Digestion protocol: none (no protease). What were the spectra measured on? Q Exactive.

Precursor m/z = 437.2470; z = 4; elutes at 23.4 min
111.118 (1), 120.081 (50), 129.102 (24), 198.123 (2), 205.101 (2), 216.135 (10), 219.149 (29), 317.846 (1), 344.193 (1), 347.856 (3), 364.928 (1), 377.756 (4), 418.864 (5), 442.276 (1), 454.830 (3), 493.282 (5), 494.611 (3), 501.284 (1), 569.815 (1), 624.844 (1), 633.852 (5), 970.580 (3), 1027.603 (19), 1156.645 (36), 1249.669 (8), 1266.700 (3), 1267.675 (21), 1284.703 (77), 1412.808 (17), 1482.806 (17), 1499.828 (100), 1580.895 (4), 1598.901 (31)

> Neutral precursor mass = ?
The expression (m/z − 1.00728) × 4 evaluates to 1744.959 Da.

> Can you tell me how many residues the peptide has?
It contains 15 residues.

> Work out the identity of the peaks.
120.081 Imm-F
198.123 internal SK-18
216.135 internal SK
219.149 y5^3+
344.193 internal SKQ
377.756 y6^2+
442.276 y7^2+
569.815 y10-18^2+
633.852 y11-18^2+
970.580 y8
1027.603 y9
1156.645 y10
1266.700 y11-18
1267.675 y11-17
1284.703 y11
1412.808 y12
1482.806 y13-17
1499.828 y13
1580.895 y14-18
1598.901 y14

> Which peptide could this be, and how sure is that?
FVSKQEGSEVVKRPR (prob. 0.99)

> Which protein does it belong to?
Osteocalcin (BGLAP, P02818), residues 36 to 50.

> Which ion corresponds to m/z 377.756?
The peak at m/z 377.756 is y6^2+: the last 6 residues (VVKRPR), charge 2+.